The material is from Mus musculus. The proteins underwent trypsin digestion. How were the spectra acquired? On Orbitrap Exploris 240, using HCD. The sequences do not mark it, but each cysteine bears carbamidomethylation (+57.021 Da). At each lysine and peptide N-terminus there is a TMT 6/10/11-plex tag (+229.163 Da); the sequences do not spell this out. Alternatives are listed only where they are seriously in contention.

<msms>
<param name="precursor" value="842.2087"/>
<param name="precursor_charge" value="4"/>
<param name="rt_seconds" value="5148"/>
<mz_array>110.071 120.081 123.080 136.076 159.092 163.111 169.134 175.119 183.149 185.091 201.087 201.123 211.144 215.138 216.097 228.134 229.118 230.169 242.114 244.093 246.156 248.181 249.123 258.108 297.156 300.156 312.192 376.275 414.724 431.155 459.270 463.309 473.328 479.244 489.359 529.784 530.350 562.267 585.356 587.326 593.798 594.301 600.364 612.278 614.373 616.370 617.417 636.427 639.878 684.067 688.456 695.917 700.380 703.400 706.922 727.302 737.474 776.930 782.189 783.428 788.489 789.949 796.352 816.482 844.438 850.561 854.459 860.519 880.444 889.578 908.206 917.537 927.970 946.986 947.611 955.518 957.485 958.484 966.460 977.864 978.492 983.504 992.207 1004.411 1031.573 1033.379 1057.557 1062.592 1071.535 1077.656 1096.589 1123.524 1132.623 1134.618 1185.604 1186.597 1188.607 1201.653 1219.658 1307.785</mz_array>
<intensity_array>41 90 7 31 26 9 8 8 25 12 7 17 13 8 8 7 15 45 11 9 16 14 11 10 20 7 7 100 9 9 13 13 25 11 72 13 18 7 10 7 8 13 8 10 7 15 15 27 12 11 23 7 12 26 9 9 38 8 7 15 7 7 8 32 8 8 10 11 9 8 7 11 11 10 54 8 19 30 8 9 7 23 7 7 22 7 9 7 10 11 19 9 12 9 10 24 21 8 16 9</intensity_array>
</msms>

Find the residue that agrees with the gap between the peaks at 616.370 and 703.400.
Between the peaks lies a gap of 87.030, matching serine (S), for which the residue mass is 87.032.

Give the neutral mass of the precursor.
M = (m/z − 1.00728) × 4 = 3364.806 Da.

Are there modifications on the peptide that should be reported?
No, there is none to report.

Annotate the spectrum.
376.275 (y1 +K), 489.359 (y2 +I), 636.427 (y3 +F), 737.474 (y4 +T), 850.561 (y5 +L), 947.611 (y6 +P), 1307.785 (y10), 616.370 (b3 +LLC), 703.400 (b4 +S), 816.482 (b5 +I), 917.537 (b6 +T), 1031.573 (b8 +GG), 1132.623 (b9 +T), 1219.658 (b10 +S), 1201.653 (b10-H2O), 788.489 (a5), 216.097 (int(TGG)), 297.156 (int(PAQ)), 300.156 (int(TTP)), 312.192 (int(TPL)), 431.155 (int(WED)), 612.278 (int(PAQWE)), 727.302 (int(PAQWED)), 120.081 (imm. F), 159.092 (imm. W), 230.169 (intact tag)

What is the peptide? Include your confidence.
LLCSITGGTSPAQWEDITGTTPLTFIK - secure, 99%

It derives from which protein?
Ankyrin-3 (Ank3, G5E8K5), residues 1245 to 1271.

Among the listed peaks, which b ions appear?
b3, b4, b5, b6, b8, b9 and b10.

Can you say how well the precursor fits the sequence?
From the calculated m/z, 842.2071, an error of +1.9 ppm follows.

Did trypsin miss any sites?
No, none.